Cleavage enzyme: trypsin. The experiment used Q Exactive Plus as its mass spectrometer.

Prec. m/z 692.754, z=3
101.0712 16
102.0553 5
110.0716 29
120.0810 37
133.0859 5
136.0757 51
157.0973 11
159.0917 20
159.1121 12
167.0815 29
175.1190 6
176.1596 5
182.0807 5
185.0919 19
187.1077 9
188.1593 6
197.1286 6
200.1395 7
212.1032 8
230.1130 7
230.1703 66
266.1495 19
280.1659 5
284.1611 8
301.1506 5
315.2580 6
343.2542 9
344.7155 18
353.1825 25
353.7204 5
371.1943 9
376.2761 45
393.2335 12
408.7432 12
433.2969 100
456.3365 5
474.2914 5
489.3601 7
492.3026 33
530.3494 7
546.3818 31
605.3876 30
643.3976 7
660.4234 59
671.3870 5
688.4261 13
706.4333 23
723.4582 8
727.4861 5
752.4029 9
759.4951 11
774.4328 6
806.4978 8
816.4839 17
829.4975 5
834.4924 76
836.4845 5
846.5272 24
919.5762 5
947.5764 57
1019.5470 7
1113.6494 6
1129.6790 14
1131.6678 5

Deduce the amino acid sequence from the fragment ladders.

A neutral mass of 2075.240 Da follows from the precursor at m/z 692.754 with charge 3+.

Starting from water plus a proton (19.018), the y series reads from the C-terminus:
y1 376.2761: +357.2583 = K(+229.16)
y2 433.2969: +57.0208 = G
y3 546.3818: +113.0849 = L/I
y4 660.4234: +114.0416 = N
y5 759.4951: +99.0717 = V
y6 846.5272: +87.0321 = S
y ion 1129.6790: +283.1518 = a gap that may be P + W (this step gives no order)
Last y ion to MH+: 946.57 = an unassigned stretch

b series | from N-terminus | start H+ (1.007):
b1 393.2335: +392.2262 = Y with the terminal +229.16
b2 492.3026: +99.0691 = V
b3 605.3876: +113.0850 = L/I
b4 706.4333: +101.0457 = T
b5 834.4924: +128.0591 = Q
b6 947.5764: +113.0840 = L/I
b8 1131.6678: +184.0914 = a gap that may be P + S (this step gives no order)

Given the precursor mass, the b ion at 1131.6678 and the y ion at 846.5272 break bonds that are 99.06 apart: V

That gives [+229.1629]-YVLTQL(184.0914 Da)VSVNLGK[+229.1629]; these steps do not settle the rest. Mass does not tell L from I, so L stands for either.

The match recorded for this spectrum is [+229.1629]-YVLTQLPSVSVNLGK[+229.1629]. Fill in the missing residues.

184.0914 = PS (calculated 184.085)
Calculated mass 2075.240 Da; observed 2075.240 Da.

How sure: 99%
Ions assigned: immonium Q at 101.0712 | immonium Y at 136.0757 | int(PS-CO) at 157.0973 | int(SV-CO) at 159.1121 | int(PS-H2O) at 167.0815 | int(PS) at 185.0919 | int(SV) at 187.1077 | int(TQ-H2O) at 212.1032 | int(TQ) at 230.1130 | tag ion at 230.1703 | int(PSV-H2O) at 266.1495 | int(PSV) at 284.1611 | int(SVN) at 301.1506 | int(PSVS) at 371.1943 | y_1 at 376.2761 | b_1 at 393.2335 | y_2 at 433.2969 | b_2-H2O at 474.2914 | b_2 at 492.3026 | y_3 at 546.3818 | b_3 at 605.3876 | y_4-NH3 at 643.3976 | y_4 at 660.4234 | b_4-H2O at 688.4261 | b_4 at 706.4333 | y_5 at 759.4951 | a_5 at 806.4978 | b_5-H2O at 816.4839 | y_6-NH3 at 829.4975 | b_5 at 834.4924 | y_6 at 846.5272 | a_6 at 919.5762 | b_6 at 947.5764 | b_8-H2O at 1113.6494 | y_9 at 1129.6790 | b_8 at 1131.6678